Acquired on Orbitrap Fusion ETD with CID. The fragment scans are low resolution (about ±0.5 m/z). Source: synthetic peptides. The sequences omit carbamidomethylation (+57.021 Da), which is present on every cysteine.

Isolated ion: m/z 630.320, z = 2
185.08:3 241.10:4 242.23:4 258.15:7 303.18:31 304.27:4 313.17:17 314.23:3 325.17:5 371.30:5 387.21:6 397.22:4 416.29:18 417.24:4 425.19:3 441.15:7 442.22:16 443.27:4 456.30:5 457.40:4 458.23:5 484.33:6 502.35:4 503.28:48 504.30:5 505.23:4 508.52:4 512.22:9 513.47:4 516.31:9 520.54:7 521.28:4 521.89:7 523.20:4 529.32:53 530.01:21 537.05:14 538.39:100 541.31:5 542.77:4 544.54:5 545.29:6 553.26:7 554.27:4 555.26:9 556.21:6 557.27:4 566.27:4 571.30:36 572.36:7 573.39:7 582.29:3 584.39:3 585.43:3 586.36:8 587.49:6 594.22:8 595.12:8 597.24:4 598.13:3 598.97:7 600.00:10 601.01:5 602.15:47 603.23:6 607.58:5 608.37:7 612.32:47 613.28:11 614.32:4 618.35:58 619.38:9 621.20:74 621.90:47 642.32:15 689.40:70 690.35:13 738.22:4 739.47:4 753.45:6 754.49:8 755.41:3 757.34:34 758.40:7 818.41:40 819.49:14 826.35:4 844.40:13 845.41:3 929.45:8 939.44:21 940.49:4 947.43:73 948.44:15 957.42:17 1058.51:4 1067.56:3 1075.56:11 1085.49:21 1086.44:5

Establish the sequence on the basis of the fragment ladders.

Precursor m/z 630.320, charge 2+, neutral mass 1258.625 Da.

Starting from water plus a proton (19.018), the y series reads from the C-terminus:
y2 303.18: +284.16 = a mass that would fit F + H, or H + M(+15.99), or K/Q + R
y3 416.29: +113.11 = L/I
y4 503.28: +86.99 = S
y5 618.35: +115.07 = D
y6 689.40: +71.05 = A
y7 818.41: +129.01 = E
y8 947.43: +129.02 = E
y9 1075.56: +128.13 = K/Q
Remaining mass between the last y ion and MH+: 184.07 = a mass that would fit A + L/I, or P + S

b ladder, starting at 1.007 for a proton, read from the N-terminus:
b2 185.08: +184.07 = a mass that would fit A + L/I, or P + S
b3 313.17: +128.09 = K/Q
b4 442.22: +129.05 = E
b5 571.30: +129.08 = E
b6 642.32: +71.02 = A
b7 757.34: +115.02 = D
b8 844.40: +87.06 = S
b9 957.42: +113.02 = L/I
b10 1085.49: +128.07 = K/Q
What remains between the final b ion and the whole peptide (MH+, less water)? 156.13 = R

Sequence with mass gaps: [gap 184.07](K/Q)EEADSL(K/Q)R. Any L could be I.

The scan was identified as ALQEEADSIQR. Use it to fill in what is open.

184.07 = AL (calculated 184.121)
Whole peptide: calculated 1258.615 Da, measured 1258.625.

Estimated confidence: 99%
What each peak is: 303.18 (y2+); 416.29 (y3+); 503.28 (y4+); 618.35 (y5+); 689.40 (y6+); 818.41 (y7+); 947.43 (y8+); 1075.56 (y9+); 538.39 (y9++); 185.08 (b2+); 313.17 (b3+); 442.22 (b4+); 571.30 (b5+); 642.32 (b6+); 757.34 (b7+); 844.40 (b8+); 957.42 (b9+); 1085.49 (b10+); 1058.51 (y9-NH3+); 425.19 (b4-NH3+); 553.26 (b5-H2O+); 826.35 (b8-H2O+); 939.44 (b9-H2O+); 1067.56 (b10-H2O+); 621.20 (precursor-H2O++); 417.24 (y3+ isotope); 443.27 (b4+ isotope); 504.30 (y4+ isotope); 572.36 (b5+ isotope); 619.38 (y5+ isotope); 690.35 (y6+ isotope); 758.40 (b7+ isotope); 819.49 (y7+ isotope); 845.41 (b8+ isotope); 948.44 (y8+ isotope); 1086.44 (b10+ isotope)